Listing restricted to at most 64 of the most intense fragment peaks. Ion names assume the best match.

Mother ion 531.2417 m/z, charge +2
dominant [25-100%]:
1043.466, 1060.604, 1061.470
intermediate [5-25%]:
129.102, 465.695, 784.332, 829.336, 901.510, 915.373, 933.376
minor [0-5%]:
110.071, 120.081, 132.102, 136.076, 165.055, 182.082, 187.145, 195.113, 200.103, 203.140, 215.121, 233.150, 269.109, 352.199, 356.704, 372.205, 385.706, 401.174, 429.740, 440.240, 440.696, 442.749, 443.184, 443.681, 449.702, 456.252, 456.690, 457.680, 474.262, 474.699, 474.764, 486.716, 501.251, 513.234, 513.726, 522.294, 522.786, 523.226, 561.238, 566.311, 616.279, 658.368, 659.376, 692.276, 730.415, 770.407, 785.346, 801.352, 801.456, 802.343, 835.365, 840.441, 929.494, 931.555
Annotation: 110.071 is imm. H, 132.102 is y1+, 233.150 is y2+, 352.199 is y3-H2O+, 456.690 is b8-H2O++, 465.695 is b8++, 501.251 is y4+, 561.238 is b5+, 616.279 is y5+, 692.276 is b6+, 784.332 is y7-H2O+, 802.343 is y7+, 829.336 is b7+, 915.373 is y8-H2O+, 933.376 is y8+
Rank 1: KMGEDMHTI
Match confidence: 99%
Lower-ranked matches: none close
Modified residues: none
Monoisotopic mass: 1060.4682 Da
Error: +0.7 ppm
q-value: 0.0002
Protein's organism: Homo sapiens

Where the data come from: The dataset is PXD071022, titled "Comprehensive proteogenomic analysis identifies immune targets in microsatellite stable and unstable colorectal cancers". The sample was taken from Homo sapiens. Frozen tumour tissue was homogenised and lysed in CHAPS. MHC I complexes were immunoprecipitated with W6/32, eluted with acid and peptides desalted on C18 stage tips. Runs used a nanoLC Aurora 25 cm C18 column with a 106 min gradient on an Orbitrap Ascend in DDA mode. Experimental condition: material: primary tumor tissue (colon); clinical group: colorectal adenocarcinoma; extract: HLA class I peptides (W6/32 immunoprecipitation). Peptides analyzed as is, no protease digest. The spectra were recorded on Orbitrap Ascend.